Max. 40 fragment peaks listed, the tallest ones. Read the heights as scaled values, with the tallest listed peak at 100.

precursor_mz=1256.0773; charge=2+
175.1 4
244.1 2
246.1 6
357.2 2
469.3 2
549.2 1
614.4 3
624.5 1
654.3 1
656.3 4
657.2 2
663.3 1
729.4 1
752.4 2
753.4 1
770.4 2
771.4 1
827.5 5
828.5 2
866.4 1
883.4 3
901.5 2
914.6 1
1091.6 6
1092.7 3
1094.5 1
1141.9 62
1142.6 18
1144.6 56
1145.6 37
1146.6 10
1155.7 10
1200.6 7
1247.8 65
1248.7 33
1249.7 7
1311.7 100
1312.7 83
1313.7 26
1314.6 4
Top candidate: NN(deam)YRNAHSATTWSGQYVGGAEAR
Match probability: 0.20
Other possibilities: N(deam)NYRNAHSATTWSGQYVGGAEAR [0.10]
Measured neutral mass: 2510.140 Da
Peak identities (first sequence): 175.1 [y1] | 246.1 [y2] | 357.2 [y3-H2O] | 663.3 [b5] | 1141.9 [y21++]

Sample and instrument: Enzyme used for proteolysis: trypsin. Mass spectrometer: Orbitrap Fusion. Fragmentation method: HCD. Fragment masses are of low resolution, good to about 0.5 m/z.